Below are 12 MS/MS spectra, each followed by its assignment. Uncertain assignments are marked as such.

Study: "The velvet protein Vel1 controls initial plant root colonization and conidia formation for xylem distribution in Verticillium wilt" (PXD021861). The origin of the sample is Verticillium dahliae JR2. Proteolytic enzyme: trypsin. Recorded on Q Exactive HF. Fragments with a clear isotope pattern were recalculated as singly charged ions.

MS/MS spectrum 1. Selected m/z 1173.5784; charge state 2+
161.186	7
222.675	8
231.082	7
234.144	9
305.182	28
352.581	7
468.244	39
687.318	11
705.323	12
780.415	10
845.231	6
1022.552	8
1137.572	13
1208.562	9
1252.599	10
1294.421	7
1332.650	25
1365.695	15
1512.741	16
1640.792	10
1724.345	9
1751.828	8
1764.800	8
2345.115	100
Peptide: FEGDKQQFLDDLEQALYASK isolated at M+1 (0.90)
Peak labels:
* 234.144 = y2
* 305.182 = y3
* 468.244 = y4
* 687.318 = b6-H2O
* 705.323 = b6
* 780.415 = y7
* 1022.552 = y9
* 1137.572 = y10
* 1208.562 = b10
* 1252.599 = y11
* 1365.695 = y12
* 1512.741 = y13
* 1640.792 = y14
* 1751.828 = y15-NH3
* 1764.800 = b15
* 2345.115 = precursor

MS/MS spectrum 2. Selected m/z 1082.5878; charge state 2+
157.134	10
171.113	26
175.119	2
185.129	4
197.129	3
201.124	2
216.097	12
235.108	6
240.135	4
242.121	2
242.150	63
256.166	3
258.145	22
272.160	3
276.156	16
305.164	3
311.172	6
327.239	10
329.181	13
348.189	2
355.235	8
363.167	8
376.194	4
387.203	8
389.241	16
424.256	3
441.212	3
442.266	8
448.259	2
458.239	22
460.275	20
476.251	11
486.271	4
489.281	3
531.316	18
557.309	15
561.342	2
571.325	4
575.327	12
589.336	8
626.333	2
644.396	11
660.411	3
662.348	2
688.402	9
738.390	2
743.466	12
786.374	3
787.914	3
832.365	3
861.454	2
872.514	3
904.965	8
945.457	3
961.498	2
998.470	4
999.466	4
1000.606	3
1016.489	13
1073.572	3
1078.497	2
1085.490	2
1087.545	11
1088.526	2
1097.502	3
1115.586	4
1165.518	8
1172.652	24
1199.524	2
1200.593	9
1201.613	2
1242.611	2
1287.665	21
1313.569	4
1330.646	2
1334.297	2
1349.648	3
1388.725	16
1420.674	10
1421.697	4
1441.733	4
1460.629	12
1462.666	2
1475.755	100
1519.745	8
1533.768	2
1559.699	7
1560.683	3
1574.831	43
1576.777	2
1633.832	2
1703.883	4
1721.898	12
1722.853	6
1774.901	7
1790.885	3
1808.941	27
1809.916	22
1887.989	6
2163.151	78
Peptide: GLAISFVSTDGDKEVLAAIEK isolated at M+1 (0.99)
Peak labels:
* 157.134 = int(LA-CO)
* 171.113 = b2
* 185.129 = int(LA)
* 201.124 = int(IS)
* 235.108 = int(SF)
* 242.150 = b3
* 256.166 = int(LAA)
* 258.145 = y2-H2O
* 272.160 = int(AIS)
* 276.156 = y2
* 327.239 = a4
* 348.189 = int(ISF)
* 355.235 = b4
* 389.241 = y3
* 424.256 = b5-H2O
* 442.266 = b5
* 460.275 = y4
* 531.316 = y5
* 561.342 = a6
* 571.325 = b6-H2O
* 589.336 = b6
* 644.396 = y6
* 660.411 = a7
* 688.402 = b7
* 738.390 = y14^2
* 743.466 = y7
* 787.914 = y15^2
* 861.454 = y16^2
* 872.514 = y8
* 904.965 = y17^2
* 961.498 = y18^2
* 1000.606 = y9
* 1073.572 = precursor-NH3^2
* 1172.652 = y11
* 1287.665 = y12
* 1388.725 = y13
* 1420.674 = b14
* 1475.755 = y14
* 1519.745 = b15
* 1574.831 = y15
* 1703.883 = b17
* 1721.898 = y16
* 1774.901 = b18
* 1790.885 = y17-H2O
* 1808.941 = y17
* 1887.989 = b19
* 2163.151 = precursor

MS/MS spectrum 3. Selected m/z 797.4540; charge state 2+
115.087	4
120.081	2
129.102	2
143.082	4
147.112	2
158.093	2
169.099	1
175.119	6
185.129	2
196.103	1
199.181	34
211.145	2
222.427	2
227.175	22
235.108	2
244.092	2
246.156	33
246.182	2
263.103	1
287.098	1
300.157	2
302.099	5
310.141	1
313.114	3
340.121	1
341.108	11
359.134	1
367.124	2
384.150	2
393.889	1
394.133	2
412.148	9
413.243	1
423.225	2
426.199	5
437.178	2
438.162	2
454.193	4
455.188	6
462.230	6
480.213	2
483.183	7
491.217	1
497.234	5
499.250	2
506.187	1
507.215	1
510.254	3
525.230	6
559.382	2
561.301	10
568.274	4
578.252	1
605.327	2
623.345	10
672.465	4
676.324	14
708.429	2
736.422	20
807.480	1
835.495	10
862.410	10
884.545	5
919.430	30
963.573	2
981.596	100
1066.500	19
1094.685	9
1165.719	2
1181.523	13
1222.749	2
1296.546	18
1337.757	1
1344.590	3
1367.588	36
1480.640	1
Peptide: AANN[Deamidated]GALPPDLSLIVK (0.70); or AAN[Deamidated]NGALPPDLSLIVK (0.10); or AANNGALPPDLSLIVK isolated at M+1 (0.05)
Peak labels (best match):
* 115.087 = a2
* 129.102 = y1-H2O
* 143.082 = b2
* 147.112 = y1
* 244.092 = int(N[Deamidated]GA)
* 246.182 = y2
* 287.098 = int(NN[Deamidated]G)
* 310.141 = int(PPD)
* 412.148 = b5-NH3
* 423.225 = int(LPPD)
* 483.183 = b6-NH3
* 510.254 = int(PPDLS)
* 559.382 = y5
* 672.465 = y6
* 884.545 = y8
* 981.596 = y9
* 1094.685 = y10
* 1165.719 = y11
* 1222.749 = y12
* 1337.757 = y13

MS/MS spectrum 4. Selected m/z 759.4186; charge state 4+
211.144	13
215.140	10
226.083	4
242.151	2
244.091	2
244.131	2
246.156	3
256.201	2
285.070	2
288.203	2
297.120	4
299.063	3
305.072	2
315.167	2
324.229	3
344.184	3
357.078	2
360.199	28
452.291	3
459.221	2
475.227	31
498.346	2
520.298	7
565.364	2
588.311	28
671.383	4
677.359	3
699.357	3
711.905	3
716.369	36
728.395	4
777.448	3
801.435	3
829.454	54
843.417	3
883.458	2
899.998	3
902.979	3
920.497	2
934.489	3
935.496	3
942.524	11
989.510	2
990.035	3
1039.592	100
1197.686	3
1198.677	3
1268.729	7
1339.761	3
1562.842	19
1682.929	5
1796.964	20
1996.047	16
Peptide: TIEDLRN[Deamidated]KIIAATIENAQPILQIDNAR (0.98)
Peak labels:
* 211.144 = int(PI)
* 215.140 = b2
* 226.083 = int(EN-H2O)
* 242.151 = int(LQ)
* 244.091 = int(EN)
* 244.131 = int(N[Deamidated]K)
* 246.156 = y2
* 324.229 = int(PIL)
* 344.184 = b3
* 360.199 = y3
* 452.291 = int(QPIL)
* 475.227 = y4
* 520.298 = y9^2
* 588.311 = y5
* 711.905 = b13-H2O^2
* 716.369 = y6
* 728.395 = b6
* 777.448 = b14^2
* 829.454 = y7
* 843.417 = b7
* 990.035 = b18-NH3^2
* 1039.592 = y9
* 1197.686 = b10
* 1268.729 = b11
* 1339.761 = b12
* 1682.929 = b15
* 1796.964 = b16

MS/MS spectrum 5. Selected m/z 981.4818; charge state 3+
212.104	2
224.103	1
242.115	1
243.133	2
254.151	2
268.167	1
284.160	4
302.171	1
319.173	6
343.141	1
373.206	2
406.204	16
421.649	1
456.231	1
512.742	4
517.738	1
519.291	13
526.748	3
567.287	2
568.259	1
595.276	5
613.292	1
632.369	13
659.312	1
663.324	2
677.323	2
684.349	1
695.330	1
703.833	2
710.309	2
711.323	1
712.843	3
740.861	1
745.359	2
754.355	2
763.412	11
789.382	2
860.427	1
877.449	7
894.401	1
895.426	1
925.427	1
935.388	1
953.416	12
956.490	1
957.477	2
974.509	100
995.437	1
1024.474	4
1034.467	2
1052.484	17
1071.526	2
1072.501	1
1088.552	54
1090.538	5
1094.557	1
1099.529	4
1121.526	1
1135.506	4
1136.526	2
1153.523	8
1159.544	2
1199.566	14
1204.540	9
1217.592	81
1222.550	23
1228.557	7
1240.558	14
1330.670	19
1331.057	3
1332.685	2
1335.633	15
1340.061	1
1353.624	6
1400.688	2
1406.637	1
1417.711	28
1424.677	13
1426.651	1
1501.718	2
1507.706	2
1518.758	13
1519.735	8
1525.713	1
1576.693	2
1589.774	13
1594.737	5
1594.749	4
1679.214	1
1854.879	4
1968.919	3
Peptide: GTLEGHN[Deamidated]GWVTSLATSIENPNMLLSGSR (0.98)
Peak labels:
* 212.104 = int(NP)
* 243.133 = int(LE)
* 254.151 = b3-H2O
* 284.160 = int(TSL-H2O)
* 302.171 = int(TSL)
* 319.173 = y3
* 343.141 = int(PNM)
* 373.206 = y7-H2O^2
* 406.204 = y4
* 517.738 = b10-H2O^2
* 519.291 = y5
* 526.748 = b10^2
* 567.287 = a6
* 568.259 = b11-H2O^2
* 595.276 = b6
* 632.369 = y6
* 677.323 = b13^2
* 703.833 = b14-H2O^2
* 710.309 = b7
* 712.843 = b14^2
* 754.355 = b15-H2O^2
* 763.412 = y7
* 860.427 = y8-NH3
* 877.449 = y8
* 935.388 = b9-H2O
* 953.416 = b9
* 956.490 = y9-H2O
* 957.477 = y9-NH3
* 974.509 = y9
* 1024.474 = b20-H2O^2
* 1034.467 = b10-H2O
* 1052.484 = b10
* 1071.526 = y10-NH3
* 1088.552 = y10
* 1135.506 = b11-H2O
* 1153.523 = b11
* 1199.566 = y11-H2O
* 1217.592 = y11
* 1222.550 = b12-H2O
* 1240.558 = b12
* 1330.670 = y12
* 1335.633 = b13-H2O
* 1353.624 = b13
* 1400.688 = y13-NH3
* 1417.711 = y13
* 1424.677 = b14
* 1501.718 = y14-NH3
* 1507.706 = b15-H2O
* 1518.758 = y14
* 1525.713 = b15
* 1589.774 = y15
* 1594.749 = b16-H2O
* 1854.879 = b18
* 1968.919 = b19

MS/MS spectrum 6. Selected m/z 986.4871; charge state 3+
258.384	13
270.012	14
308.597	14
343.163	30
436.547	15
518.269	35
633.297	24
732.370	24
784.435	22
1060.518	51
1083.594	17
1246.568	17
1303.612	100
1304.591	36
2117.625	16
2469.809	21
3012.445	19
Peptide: LNDLSAAVADLEQ[Deamidated]LTVGWNDVVDTNQR (0.55); or LNDLSAAVADLEQLTVGWNDVVDTNQR isolated at M+1 (0.30)
Peak labels (best match):
* 343.163 = b3
* 518.269 = y4
* 633.297 = y5
* 732.370 = y6
* 784.435 = b8
* 1060.518 = y9
* 1083.594 = b11
* 1246.568 = y10
* 1303.612 = y11

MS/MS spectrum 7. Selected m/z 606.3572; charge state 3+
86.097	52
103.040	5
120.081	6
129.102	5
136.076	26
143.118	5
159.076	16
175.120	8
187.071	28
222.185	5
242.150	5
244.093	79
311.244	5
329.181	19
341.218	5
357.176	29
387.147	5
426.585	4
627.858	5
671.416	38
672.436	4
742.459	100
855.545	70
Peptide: unknown

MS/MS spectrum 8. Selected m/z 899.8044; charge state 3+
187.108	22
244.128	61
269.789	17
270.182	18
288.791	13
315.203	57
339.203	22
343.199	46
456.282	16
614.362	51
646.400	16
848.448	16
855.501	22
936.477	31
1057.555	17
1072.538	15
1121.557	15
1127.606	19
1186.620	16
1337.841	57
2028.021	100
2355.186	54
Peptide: SVGVIVDGVPPGLALDESDIQPQLTR and a sodium ion in place of a proton (+21.982 Da), position not fixed by the fragments (0.40)
Peak labels:
* 187.108 = b2
* 244.128 = b3
* 270.182 = int(GVI)
* 315.203 = a4
* 339.203 = int(IQP)
* 343.199 = b4
* 456.282 = b5
* 614.362 = y5
* 855.501 = y7
* 936.477 = y17^2
* 1057.555 = y9
* 1121.557 = y21^2
* 1186.620 = y10
* 2028.021 = y19
* 2355.186 = y22

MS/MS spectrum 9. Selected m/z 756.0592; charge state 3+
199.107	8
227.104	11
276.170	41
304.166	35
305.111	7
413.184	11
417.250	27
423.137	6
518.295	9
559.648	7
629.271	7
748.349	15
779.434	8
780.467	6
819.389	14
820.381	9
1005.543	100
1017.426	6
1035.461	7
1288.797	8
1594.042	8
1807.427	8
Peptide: [Carbamidomethyl]-VFITDDATDLIPEWLSFVK (0.40)
Peak labels:
* 199.107 = int(PE-CO)
* 227.104 = int(PE)
* 276.170 = a2
* 304.166 = b2
* 413.184 = int(PEW)
* 417.250 = b3
* 518.295 = b4
* 748.349 = b6
* 819.389 = b7
* 1005.543 = y8
* 1035.461 = b9

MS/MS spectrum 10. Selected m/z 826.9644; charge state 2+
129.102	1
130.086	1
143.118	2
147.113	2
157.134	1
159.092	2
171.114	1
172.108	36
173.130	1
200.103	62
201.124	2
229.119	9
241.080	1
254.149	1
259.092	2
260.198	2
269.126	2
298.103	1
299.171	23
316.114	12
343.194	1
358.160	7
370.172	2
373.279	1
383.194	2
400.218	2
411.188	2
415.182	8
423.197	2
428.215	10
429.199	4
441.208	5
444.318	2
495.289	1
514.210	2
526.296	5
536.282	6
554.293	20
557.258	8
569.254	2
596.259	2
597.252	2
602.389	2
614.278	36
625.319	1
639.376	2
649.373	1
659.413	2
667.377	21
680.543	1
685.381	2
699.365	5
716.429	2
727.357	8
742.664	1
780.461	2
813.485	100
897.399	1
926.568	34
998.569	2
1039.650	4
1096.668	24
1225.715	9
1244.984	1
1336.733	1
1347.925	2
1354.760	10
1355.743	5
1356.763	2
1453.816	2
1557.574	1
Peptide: [Carbamidomethyl]-AAVEEGILPGGGTALIK (0.75)
Peak labels:
* 129.102 = y1-H2O
* 130.086 = y1-NH3
* 143.118 = int(AV-CO)
* 147.113 = y1
* 171.114 = int(AV)
* 172.108 = a2
* 200.103 = b2
* 201.124 = int(VE-CO)
* 229.119 = int(VE)
* 241.080 = int(EE-H2O)
* 259.092 = int(EE)
* 260.198 = y2
* 269.126 = int(PGGG)
* 298.103 = int(EEG-H2O)
* 299.171 = b3
* 316.114 = int(EEG)
* 358.160 = int(VEE)
* 370.172 = int(PGGGT)
* 373.279 = y3
* 400.218 = a4
* 415.182 = int(VEEG)
* 428.215 = b4
* 429.199 = int(AVEE)
* 441.208 = int(PGGGTA)
* 444.318 = y4
* 557.258 = b5
* 602.389 = y6
* 614.278 = b6
* 659.413 = y7
* 699.365 = a7
* 716.429 = y8
* 727.357 = b7
* 813.485 = y9
* 926.568 = y10
* 1039.650 = y11
* 1096.668 = y12
* 1225.715 = y13
* 1336.733 = y14-H2O
* 1354.760 = y14
* 1453.816 = y15

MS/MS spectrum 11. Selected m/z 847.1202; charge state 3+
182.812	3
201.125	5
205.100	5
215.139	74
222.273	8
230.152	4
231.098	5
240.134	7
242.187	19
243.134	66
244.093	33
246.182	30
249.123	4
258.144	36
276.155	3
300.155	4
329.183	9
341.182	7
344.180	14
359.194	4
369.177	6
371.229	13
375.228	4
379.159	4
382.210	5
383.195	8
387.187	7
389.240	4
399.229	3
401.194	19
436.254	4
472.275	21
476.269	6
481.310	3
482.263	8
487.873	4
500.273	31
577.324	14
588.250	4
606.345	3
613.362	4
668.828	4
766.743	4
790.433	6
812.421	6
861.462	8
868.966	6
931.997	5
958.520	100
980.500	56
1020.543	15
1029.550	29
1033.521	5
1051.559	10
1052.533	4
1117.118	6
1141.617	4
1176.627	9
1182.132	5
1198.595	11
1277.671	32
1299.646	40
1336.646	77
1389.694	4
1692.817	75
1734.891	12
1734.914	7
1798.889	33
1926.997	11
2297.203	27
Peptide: none found

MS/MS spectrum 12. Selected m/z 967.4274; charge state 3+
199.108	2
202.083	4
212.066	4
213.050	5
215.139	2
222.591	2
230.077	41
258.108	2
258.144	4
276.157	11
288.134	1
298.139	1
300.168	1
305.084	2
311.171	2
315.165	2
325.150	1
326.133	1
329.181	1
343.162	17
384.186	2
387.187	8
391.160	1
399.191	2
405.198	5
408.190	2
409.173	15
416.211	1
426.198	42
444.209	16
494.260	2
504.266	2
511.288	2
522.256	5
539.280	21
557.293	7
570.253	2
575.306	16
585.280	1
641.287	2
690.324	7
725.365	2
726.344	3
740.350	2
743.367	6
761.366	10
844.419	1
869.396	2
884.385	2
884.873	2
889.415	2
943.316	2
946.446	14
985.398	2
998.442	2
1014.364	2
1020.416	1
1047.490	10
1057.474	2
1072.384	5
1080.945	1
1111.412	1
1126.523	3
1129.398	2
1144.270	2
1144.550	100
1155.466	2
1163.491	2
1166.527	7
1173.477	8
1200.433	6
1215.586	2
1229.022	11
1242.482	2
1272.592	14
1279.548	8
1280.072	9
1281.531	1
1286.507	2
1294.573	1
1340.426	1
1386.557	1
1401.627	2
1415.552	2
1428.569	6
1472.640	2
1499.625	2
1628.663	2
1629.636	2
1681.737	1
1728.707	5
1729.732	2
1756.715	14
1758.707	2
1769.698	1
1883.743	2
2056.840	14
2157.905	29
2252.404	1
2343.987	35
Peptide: DNLTLWTSSDSGEAEGAPTGQADAVEEK with a sodium ion in place of a proton (+21.982 Da) (unlocalised) (0.90)
Peak labels:
* 199.108 = int(PT)
* 202.083 = a2
* 212.066 = b2-H2O
* 213.050 = b2-NH3
* 215.139 = int(LT)
* 230.077 = b2
* 258.108 = int(AEG)
* 258.144 = y2-H2O
* 276.157 = y2
* 288.134 = int(WT)
* 300.168 = int(LW)
* 311.171 = int(NLT-H2O)
* 315.165 = a3
* 325.150 = b3-H2O
* 326.133 = b3-NH3
* 329.181 = int(NLT)
* 343.162 = b3
* 384.186 = int(PTGQ)
* 387.187 = y3-H2O
* 405.198 = y3
* 416.211 = a4
* 426.198 = b4-H2O
* 444.209 = b4
* 504.266 = y4
* 539.280 = b5-H2O
* 557.293 = b5
* 570.253 = int(PTGQAD)
* 575.306 = y5
* 690.324 = y6
* 725.365 = b6-H2O
* 726.344 = b6-NH3
* 743.367 = b6
* 761.366 = y7
* 844.419 = b7
* 884.385 = y18^2
* 889.415 = y8
* 946.446 = y9
* 985.398 = y20^2
* 1020.416 = y21-NH3^2
* 1047.490 = y10
* 1126.523 = y11-H2O
* 1144.550 = y11
* 1163.491 = y23-H2O^2
* 1215.586 = y12
* 1229.022 = y24^2
* 1272.592 = y13
* 1279.548 = y25^2
* 1401.627 = y14
* 1428.569 = b13
* 1499.625 = b14
* 1628.663 = b15
* 1756.715 = b17
* 2056.840 = y21
* 2157.905 = y22
* 2343.987 = y23